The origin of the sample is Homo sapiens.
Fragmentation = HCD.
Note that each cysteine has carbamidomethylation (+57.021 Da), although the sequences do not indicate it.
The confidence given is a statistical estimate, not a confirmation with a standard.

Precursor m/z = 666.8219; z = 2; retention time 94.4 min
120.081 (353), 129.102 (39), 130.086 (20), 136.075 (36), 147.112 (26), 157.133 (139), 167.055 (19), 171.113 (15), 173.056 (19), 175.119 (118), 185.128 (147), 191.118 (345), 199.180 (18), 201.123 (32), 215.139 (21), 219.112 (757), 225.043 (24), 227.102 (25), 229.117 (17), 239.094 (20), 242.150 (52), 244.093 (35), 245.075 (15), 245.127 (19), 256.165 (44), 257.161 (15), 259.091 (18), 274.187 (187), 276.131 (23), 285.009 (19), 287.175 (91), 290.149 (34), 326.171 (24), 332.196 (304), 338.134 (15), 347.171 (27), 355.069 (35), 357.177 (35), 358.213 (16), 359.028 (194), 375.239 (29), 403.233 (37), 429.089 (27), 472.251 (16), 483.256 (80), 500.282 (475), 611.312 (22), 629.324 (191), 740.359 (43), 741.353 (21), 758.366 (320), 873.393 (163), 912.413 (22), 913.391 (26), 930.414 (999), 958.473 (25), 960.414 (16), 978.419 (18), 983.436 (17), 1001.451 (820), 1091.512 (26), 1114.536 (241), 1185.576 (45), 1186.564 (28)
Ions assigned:
mz,ion
175.119,y1 +R
274.187,y2 +V
500.282,y4 +PE
629.324,y5 +E
758.366,y6 +E
873.393,y7 +D
1001.451,y9 +AG
1114.536,y10 +L
1185.576,y11 +A
219.112,b2 +FA
332.196,b3 +L
403.233,b4 +A
930.414,b9
257.161,y2-NH3
483.256,y4-NH3
611.312,y5-H2O
740.359,y6-H2O
913.391,y8-NH3
983.436,y9-H2O
912.413,b9-H2O
191.118,a2
375.239,a4
157.133,internal-AL-CO
173.056,internal-GD
185.128,internal-AL
201.123,internal-EV-CO
227.102,internal-EP
229.117,internal-EV
242.150,internal-LAG
244.093,internal-AGD
245.075,internal-DE
256.165,internal-ALA
259.091,internal-EE
326.171,internal-PEV
357.177,internal-LAGD
120.081,immonium F
Possible sequences:
#1 FALAGDEEPEVR: very strong, 99%
Mods: none
Formula: C58H89N15O21
Monoisotopic mass: 1331.6357 Da
Share of listed intensity explained: 87%
Source protein: Transportin-1 (TNPO1, Q92973)
Protein positions: 229-240
Species: Homo sapiens